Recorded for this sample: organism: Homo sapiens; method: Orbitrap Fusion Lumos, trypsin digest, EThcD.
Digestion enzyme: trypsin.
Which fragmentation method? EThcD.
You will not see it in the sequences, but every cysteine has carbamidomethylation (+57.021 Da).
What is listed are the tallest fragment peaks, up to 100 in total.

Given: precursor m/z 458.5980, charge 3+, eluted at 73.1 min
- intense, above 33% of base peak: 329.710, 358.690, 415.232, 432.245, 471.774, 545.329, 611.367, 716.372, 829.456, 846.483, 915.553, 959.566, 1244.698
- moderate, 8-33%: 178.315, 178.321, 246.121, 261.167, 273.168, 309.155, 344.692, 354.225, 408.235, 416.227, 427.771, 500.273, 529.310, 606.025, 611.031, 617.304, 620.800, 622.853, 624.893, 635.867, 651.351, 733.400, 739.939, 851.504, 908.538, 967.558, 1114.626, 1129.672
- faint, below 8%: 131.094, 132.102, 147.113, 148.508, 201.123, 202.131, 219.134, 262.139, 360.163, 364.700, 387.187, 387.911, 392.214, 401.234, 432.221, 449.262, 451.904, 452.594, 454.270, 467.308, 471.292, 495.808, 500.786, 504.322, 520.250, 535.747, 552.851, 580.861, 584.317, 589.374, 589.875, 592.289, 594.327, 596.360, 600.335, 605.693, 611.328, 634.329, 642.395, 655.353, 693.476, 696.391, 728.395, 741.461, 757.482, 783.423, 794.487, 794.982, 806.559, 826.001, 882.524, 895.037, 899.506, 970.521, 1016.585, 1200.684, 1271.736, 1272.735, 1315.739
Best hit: SRFEPVLIGIDK [99%]
Modifications: none
Theoretical neutral mass: 1372.7715 Da
Backbone bonds with an ion: 11 of 11
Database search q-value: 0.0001
Neutral mass: 1372.772 Da
Annotated peaks:
z1	131.094
y1	147.113
z2	246.121
c2	261.167
y2	262.139
y5^2	273.168
b5^2	309.155
y6^2	329.710
b6^2	358.690
c3	408.235
b7^2	415.232
z4	416.227
y8^2	427.771
y4	432.245
p-H2O^3	452.594
b8^2	471.774
b4	520.250
z5	529.310
y5	545.329
b5	617.304
c11^2	622.853
c5	634.329
z11^2	635.867
z6	642.395
b6	716.372
c6	733.400
z7	741.461
y7	757.482
b7	829.456
c7	846.483
c8	959.566
z9	967.558
c9	1016.585
z10	1114.626
c10	1129.672
c11	1244.698
z11+H	1271.736
z11+H 13C	1272.735